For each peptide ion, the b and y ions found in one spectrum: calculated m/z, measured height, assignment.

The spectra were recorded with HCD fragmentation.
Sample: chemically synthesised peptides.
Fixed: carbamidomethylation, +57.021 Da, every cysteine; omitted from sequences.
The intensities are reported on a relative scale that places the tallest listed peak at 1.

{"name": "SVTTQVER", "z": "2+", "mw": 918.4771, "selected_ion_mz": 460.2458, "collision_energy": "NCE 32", "mz_array": [175.119, 187.108, 288.155, 304.162, 316.672, 403.230, 531.289, 632.336, 733.384], "intensity_array": [0.150, 0.210, 0.020, 0.050, 0.010, 0.120, 0.220, 0.280, 1.000], "label": ["y1", "b2", "b3", "y2", "y5++", "y3", "y4", "y5", "y6"]}

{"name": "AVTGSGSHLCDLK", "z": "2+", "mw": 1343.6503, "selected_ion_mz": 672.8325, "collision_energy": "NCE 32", "mz_array": [147.113, 171.113, 260.197, 272.160, 329.182, 375.224, 416.214, 465.229, 508.745, 535.254, 537.256, 543.238, 587.780, 637.314, 648.339, 697.326, 785.397, 810.410, 872.429, 929.451, 1016.483, 1073.504, 1085.468, 1174.552, 1198.552], "intensity_array": [0.460, 0.560, 0.650, 0.100, 0.020, 0.070, 0.020, 0.040, 0.140, 0.270, 0.260, 0.020, 1.000, 0.110, 0.190, 0.070, 0.160, 0.080, 0.090, 0.260, 0.190, 0.420, 0.250, 0.610, 0.030], "label": ["y1", "b2", "y2", "b3", "b4", "y3", "b5", "y8++", "y9++", "y4", "y10++", "b11++", "y11++", "y12++", "y5", "b8", "y6", "b9", "y7", "y8", "y9", "y10", "b11", "y11", "b12"]}

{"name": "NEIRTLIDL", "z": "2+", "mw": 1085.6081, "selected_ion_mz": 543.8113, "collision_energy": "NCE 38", "mz_array": [132.102, 244.093, 247.129, 307.666, 357.177, 360.213, 513.278, 614.326, 727.410, 730.446, 840.494, 843.530, 955.521, 972.572], "intensity_array": [0.650, 0.320, 0.780, 0.060, 0.080, 0.020, 0.190, 0.410, 1.000, 0.310, 0.470, 0.470, 0.670, 0.060], "label": ["y1", "b2", "y2", "b5++", "b3", "y3", "b4", "b5", "b6", "y6", "b7", "y7", "b8", "y8"]}

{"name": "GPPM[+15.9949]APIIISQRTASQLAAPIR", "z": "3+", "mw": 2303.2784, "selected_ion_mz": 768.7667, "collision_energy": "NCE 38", "mz_array": [155.081, 175.119, 252.134, 385.256, 399.170, 456.293, 470.207, 527.330, 656.378, 699.894, 756.436, 812.978, 918.047, 926.542, 953.565, 1027.589, 1075.609], "intensity_array": [0.323, 0.385, 0.154, 0.077, 0.092, 0.077, 0.062, 0.077, 0.077, 0.092, 0.123, 0.092, 1.000, 0.092, 0.431, 0.185, 0.215], "label": ["b2", "y1", "b3", "y3", "b4", "y4", "b5", "y5", "y12++", "y13++", "y14++", "y15++", "y17++", "y9", "y18++", "y10", "y20++"]}

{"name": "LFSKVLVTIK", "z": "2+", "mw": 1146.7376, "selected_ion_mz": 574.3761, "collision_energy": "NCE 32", "mz_array": [147.113, 260.197, 261.160, 348.192, 361.245, 400.784, 444.300, 460.313, 476.287, 517.834, 573.397, 575.355, 672.465, 688.439, 787.508, 800.560, 887.592, 1001.639, 1034.661], "intensity_array": [0.610, 0.250, 0.470, 0.100, 0.290, 0.090, 0.420, 0.210, 0.070, 0.610, 0.360, 0.960, 0.560, 0.110, 0.110, 0.240, 1.000, 0.060, 0.130], "label": ["y1", "y2", "b2", "b3", "y3", "y7++", "y8++", "y4", "b4", "y9++", "y5", "b5", "y6", "b6", "b7", "y7", "y8", "b9", "y9"]}

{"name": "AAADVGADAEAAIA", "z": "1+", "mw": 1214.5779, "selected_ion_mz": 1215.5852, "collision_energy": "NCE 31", "mz_array": [329.146, 428.214, 485.235, 556.273, 671.299, 742.337, 871.379, 942.416], "intensity_array": [0.750, 0.720, 0.700, 0.690, 0.680, 0.540, 1.000, 0.870], "label": ["b4", "b5", "b6", "b7", "b8", "b9", "b10", "b11"]}

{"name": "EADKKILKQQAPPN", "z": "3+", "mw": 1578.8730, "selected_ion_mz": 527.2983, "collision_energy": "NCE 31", "mz_array": [133.061, 201.087, 230.114, 327.166, 398.203, 572.304, 591.846, 627.364, 632.890, 675.891, 685.388, 782.416, 798.472], "intensity_array": [0.150, 0.030, 0.860, 1.000, 0.030, 0.030, 0.050, 0.760, 0.040, 0.440, 0.060, 0.030, 0.050], "label": ["y1", "b2", "y2", "y3", "y4", "b5", "b10++", "b11++", "y11++", "b12++", "b6", "y7", "b7"]}